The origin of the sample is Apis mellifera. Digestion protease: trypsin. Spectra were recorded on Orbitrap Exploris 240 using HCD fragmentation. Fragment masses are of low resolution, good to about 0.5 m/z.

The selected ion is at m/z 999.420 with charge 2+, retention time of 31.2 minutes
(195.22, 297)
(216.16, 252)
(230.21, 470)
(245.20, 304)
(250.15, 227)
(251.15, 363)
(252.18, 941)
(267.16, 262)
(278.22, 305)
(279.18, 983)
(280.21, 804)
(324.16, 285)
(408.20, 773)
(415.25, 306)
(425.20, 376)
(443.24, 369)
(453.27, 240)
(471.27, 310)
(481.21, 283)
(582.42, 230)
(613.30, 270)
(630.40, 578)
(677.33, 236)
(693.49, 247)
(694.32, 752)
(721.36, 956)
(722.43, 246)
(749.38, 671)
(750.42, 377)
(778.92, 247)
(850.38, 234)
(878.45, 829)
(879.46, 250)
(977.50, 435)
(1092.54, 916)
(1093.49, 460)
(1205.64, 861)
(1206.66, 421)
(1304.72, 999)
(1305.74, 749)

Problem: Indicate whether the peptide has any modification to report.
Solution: Yes, modified as follows: oxidation on M15.

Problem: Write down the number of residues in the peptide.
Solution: Number of residues: 16.

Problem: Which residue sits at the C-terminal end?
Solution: N, that is, asparagine.

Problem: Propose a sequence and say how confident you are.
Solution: YDEFGHEVDLVHNYM[+15.9949]N - secure, 99%

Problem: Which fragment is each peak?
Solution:
b11: 1304.72
b2: 279.18
a6 or b12²⁺: 721.36
b9: 1092.54
b10: 1205.64
b7: 878.45
y2: 280.21
b3: 408.20
y5: 694.32
b11 13C: 1305.74
b6: 749.38
b9 13C: 1093.49
b8: 977.50
b10 13C: 1206.66
b6 13C: 750.42
y3-H2O: 425.20
y3: 443.24
a2: 251.15
b7 13C: 879.46
y5-NH3: 677.33
a7: 850.38

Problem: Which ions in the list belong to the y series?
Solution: y2, y3 and y5.

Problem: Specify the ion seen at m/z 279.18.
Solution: What appears at m/z 279.18 is b2, namely the first 2 residues (YD), charge 1+.